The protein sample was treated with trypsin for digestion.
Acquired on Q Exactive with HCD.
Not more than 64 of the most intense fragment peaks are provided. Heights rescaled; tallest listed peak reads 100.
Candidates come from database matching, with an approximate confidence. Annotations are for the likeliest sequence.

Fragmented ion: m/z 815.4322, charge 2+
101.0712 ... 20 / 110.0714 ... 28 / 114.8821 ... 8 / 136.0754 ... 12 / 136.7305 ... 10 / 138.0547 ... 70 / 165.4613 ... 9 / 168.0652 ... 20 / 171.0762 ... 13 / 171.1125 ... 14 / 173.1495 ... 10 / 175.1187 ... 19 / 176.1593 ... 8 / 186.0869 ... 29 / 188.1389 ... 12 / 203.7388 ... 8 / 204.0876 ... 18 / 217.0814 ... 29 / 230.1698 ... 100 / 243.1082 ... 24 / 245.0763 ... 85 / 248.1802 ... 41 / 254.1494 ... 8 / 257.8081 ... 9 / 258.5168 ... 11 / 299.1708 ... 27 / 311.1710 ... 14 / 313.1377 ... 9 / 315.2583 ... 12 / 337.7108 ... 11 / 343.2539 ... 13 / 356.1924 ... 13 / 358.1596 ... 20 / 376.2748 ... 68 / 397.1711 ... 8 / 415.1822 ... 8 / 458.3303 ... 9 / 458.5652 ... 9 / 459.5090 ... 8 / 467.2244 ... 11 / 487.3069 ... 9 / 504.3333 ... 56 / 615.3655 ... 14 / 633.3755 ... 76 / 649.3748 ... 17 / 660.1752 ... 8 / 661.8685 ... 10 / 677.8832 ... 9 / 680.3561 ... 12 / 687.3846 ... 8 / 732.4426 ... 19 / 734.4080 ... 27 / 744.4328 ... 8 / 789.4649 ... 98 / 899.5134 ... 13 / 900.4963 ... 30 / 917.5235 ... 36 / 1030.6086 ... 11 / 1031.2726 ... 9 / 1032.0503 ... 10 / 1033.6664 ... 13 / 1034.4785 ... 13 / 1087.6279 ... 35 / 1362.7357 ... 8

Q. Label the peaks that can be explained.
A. [(101.07, "Imm-Q"), (171.11, "internal LG"), (186.09, "internal GQ"), (217.08, "a2"), (230.17, "cleaved tag"), (243.11, "internal GQG"), (245.08, "b2"), (299.17, "internal LGQ"), (356.19, "internal LGQG"), (358.16, "b3"), (376.27, "y1"), (397.17, "b4-H2O"), (415.18, "b4"), (487.31, "y2-NH3"), (504.33, "y2"), (615.37, "y3-H2O"), (633.38, "y3"), (732.44, "y4"), (789.46, "y5"), (899.51, "y6-H2O"), (900.50, "y6-NH3"), (917.52, "y6"), (1030.61, "y7"), (1087.63, "y8")]

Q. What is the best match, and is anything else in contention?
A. DELGQGLQGVEQK[TMT6plex] [99%]

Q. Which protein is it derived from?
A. Cytoskeleton-associated protein 4 (Ckap4, Q8BMK4), residues 128 to 140.

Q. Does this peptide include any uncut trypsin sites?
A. None were missed.

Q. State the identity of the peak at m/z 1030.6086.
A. The signal at m/z 1030.6086 corresponds to y7, namely the last 7 residues (LQGVEQK), charge 1+.